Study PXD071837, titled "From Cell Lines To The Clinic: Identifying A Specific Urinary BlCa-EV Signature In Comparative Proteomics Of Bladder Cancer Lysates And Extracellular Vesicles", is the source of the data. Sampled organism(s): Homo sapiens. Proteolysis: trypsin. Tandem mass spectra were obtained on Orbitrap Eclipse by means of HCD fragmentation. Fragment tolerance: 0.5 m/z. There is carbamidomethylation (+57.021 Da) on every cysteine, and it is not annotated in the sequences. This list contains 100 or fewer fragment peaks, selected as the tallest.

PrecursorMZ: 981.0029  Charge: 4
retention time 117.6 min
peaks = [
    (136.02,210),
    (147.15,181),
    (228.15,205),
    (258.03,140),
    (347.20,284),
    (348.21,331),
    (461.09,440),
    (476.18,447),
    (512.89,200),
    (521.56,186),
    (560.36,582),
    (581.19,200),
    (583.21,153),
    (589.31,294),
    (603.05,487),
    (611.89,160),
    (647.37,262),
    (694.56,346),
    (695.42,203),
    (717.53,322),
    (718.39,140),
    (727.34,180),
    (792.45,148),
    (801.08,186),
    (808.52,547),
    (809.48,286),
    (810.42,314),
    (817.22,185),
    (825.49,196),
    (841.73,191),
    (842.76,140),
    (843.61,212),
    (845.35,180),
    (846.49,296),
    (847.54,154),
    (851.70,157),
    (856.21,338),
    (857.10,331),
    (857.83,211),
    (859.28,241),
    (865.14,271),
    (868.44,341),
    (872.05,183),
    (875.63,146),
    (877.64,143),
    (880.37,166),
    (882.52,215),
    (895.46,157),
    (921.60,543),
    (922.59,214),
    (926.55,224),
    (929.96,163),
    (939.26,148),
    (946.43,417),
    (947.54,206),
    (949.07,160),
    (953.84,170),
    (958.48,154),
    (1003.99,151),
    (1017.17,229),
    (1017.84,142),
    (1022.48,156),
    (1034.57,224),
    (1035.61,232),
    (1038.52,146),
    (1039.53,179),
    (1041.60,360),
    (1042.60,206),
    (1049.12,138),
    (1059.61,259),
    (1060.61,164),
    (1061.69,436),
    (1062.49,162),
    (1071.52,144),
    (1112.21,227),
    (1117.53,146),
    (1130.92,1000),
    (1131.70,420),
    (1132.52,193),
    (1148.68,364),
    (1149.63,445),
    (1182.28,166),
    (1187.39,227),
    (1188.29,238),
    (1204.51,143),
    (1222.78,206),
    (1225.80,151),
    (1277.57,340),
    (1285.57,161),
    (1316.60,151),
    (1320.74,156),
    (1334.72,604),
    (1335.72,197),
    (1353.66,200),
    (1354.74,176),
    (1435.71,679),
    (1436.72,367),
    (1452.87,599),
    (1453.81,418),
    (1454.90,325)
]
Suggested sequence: [Gln->pyro-Glu]-QVHLVSPLTTYMVPKPEEINLLTGESDTQQIEAEK
Assignment confidence: 0.99
Modifications: cyclisation to pyroglutamate on the N-terminus; Matched intensity: 48%; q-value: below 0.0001; Protein: Lipid scramblase CLPTM1L (CLPTM1L, Q96KA5); Taxon: Homo sapiens
Matched peaks: 136.02 (immonium Y); 147.15 (y(1)); 347.20 (y(3)); 348.21 (b(3)); 461.09 (b(4)); 476.18 (y(4)); 560.36 (b(5)); 589.31 (y(5)); 611.89 (b(11)^2); 647.37 (b(6)); 717.53 (y(6)); 718.39 (y(6) iso1); 727.34 (b(7)-17 or b(13)^2); 845.35 (y(7)); 946.43 (y(8)); 947.54 (y(8) iso1); 958.48 (b(9)); 1017.17 (b(18)^2); 1022.48 (y(27)^3); 1041.60 (b(10)-18); 1042.60 (b(10)-18 iso1); 1059.61 (b(10)); 1060.61 (b(10) iso1); 1061.69 (y(9)); 1130.92 (b(20)^2); 1148.68 (y(10)); 1149.63 (b(31)^3); 1187.39 (b(21)^2); 1222.78 (b(11)); 1277.57 (y(11)); 1316.60 (y(12)-18); 1334.72 (y(12)); 1353.66 (b(12)); 1354.74 (b(12) iso1); 1435.71 (y(13)); 1436.72 (y(13) iso1); 1452.87 (b(13)); 1453.81 (b(13) iso1)